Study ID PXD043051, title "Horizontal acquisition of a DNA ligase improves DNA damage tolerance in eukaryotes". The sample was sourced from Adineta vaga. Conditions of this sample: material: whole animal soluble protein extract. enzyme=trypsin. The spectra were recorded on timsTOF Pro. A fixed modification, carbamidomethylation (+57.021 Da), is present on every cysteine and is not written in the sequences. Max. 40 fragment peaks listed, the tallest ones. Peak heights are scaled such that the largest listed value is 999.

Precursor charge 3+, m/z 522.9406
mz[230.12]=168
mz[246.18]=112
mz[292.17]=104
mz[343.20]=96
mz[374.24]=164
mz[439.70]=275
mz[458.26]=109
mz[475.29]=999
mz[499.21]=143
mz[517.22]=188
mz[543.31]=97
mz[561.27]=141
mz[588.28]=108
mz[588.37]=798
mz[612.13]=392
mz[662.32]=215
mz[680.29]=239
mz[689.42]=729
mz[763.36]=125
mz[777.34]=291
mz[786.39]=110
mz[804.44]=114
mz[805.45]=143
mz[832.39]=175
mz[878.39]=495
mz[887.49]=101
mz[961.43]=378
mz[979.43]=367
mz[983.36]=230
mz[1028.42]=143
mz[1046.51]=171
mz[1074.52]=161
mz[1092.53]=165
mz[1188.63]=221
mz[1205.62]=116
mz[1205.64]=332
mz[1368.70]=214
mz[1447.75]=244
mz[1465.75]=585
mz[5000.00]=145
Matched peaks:
mz,ion
246.18,y2
374.24,y3
475.29,y4
588.37,y5
689.42,y6
804.44,y7
1205.64,y11
1368.70,y12
1465.75,y13
662.32,b6
763.36,b7
878.39,b8
439.70,b8++
979.43,b9
1092.53,b10
458.26,y4-NH3
887.49,y8-H2O
1188.63,y11-NH3
1447.75,y13-H2O
961.43,b9-H2O
1074.52,b10-H2O
588.28,b11-H2O++
292.17,internal YK
343.20,internal ITQ
561.27,internal PYKGD
Sequence: TPYKGDTDTITQVK - confident
Chemical formula: C68H111N17O25 | Calculated mass: 1565.7937 Da | Error: +4.0 ppm | Explained intensity: 73% | Observed mass: 1565.800 Da | Stretches of unproven order: K4-D6, V13-K14